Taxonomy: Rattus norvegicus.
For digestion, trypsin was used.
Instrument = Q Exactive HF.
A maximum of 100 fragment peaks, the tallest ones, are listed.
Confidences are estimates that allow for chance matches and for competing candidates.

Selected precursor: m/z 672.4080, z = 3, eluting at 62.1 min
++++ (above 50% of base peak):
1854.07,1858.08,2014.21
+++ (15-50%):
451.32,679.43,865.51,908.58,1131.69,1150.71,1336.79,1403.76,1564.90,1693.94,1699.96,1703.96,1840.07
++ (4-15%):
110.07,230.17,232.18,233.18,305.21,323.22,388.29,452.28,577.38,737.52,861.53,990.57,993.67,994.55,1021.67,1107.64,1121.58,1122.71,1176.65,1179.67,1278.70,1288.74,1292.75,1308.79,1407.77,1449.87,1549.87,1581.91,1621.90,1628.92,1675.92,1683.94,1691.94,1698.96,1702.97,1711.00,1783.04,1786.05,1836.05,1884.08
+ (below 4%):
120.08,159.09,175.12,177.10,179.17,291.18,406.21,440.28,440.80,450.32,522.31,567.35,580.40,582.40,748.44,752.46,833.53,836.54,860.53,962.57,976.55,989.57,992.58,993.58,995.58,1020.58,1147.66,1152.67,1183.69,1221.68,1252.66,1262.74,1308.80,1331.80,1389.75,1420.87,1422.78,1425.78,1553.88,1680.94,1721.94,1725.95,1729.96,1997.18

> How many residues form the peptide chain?
The peptide is 9 residues long.

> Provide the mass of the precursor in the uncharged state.
2014.202 Da; that is (m/z − 1.00728) times 3.

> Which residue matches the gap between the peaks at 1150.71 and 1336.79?
gap=186.08; residue=tryptophan (W); residue mass=186.08

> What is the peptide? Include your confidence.
(tmtpro)-K(tmtpro)GNLEWLDK(tmtpro) (prob. 0.99)

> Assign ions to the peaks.
451.32 -> y1, 679.43 -> y3, 865.51 -> y4, 994.55 -> y5, 1107.64 -> y6, 1221.68 -> y7, 1278.70 -> y8, 737.52 -> b1, 908.58 -> b3, 1021.67 -> b4, 1150.71 -> b5, 1336.79 -> b6, 1449.87 -> b7, 1564.90 -> b8, 976.55 -> y5-H2O, 567.35 -> b5-NH3²⁺, 993.67 -> a4, 1122.71 -> a5, 1308.79 -> a6, 159.09 -> imm(W), 305.21 -> whole tag

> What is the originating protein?
Vacuolar protein-sorting-associated protein 25 (Vps25, P0C0A1), residues 84 to 92 (other genes whose proteins hold it: 2).